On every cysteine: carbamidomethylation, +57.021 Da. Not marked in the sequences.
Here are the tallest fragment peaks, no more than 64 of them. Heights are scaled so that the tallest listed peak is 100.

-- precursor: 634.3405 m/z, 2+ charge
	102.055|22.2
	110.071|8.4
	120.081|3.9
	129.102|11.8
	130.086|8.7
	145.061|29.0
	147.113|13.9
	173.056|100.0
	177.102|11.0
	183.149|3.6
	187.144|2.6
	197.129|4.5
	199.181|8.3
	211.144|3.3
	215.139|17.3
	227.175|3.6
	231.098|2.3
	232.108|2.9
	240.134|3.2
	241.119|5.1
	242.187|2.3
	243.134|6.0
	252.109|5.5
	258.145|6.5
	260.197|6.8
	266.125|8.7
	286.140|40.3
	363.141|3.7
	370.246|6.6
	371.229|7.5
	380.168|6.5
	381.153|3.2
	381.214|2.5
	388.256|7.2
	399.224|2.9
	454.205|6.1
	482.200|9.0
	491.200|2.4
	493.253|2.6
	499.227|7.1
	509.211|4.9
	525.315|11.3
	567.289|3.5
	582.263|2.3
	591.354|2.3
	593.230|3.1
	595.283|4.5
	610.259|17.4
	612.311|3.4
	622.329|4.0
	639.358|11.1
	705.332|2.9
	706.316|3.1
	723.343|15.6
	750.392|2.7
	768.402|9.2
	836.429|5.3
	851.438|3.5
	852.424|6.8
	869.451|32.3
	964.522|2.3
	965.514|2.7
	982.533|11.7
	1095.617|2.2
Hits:
1. [Carbamyl]-ELLTENHQLK - almost certain
Modified residues: carbamylation on the N-terminus
Mass error: +7.6 ppm
Explained intensity: 80%
Backbone bonds with an ion: 9 of 9
Protein's organism: Homo sapiens
Neutral mass: 1266.666 Da
Order not shown by the fragments: none
Fragment ions:
147.113 → y1 +K
260.197 → y2 +L
388.256 → y3 +Q
525.315 → y4 +H
639.358 → y5 +N
768.402 → y6 +E
869.451 → y7 +T
982.533 → y8 +L
1095.617 → y9 +L
173.056 → b1 +[Carbamyl]-E
286.140 → b2 +L
399.224 → b3 +L
129.102 → y1-18
130.086 → y1-17
242.187 → y2-18
370.246 → y3-18
622.329 → y5-17
750.392 → y6-18
851.438 → y7-18
852.424 → y7-17
964.522 → y8-18
965.514 → y8-17
381.214 → b3-18
145.061 → a1
258.145 → a2
371.229 → a3
187.144 → int. LT-28
197.129 → int. LT-18
199.181 → int. LL-28
215.139 → int. LT
227.175 → int. LL
231.098 → int. TE
252.109 → int. NH
266.125 → int. HQ
363.141 → int. ENH-18
380.168 → int. NHQ
381.153 → int. ENH
482.200 → int. TENH
493.253 → int. NHQL
509.211 → int. ENHQ
102.055 → E immonium
110.071 → H immonium

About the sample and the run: organism=Homo sapiens. Sample conditions: clinical group: histologically normal; time: adult; material: CD4+ T cells; extract: basic reversed-phase peptide fractionation; method: basic reversed-phase fractionation, LTQ Orbitrap Velos; fraction: 19. Proteins were subjected to digestion with trypsin. How were the ions fragmented? By HCD.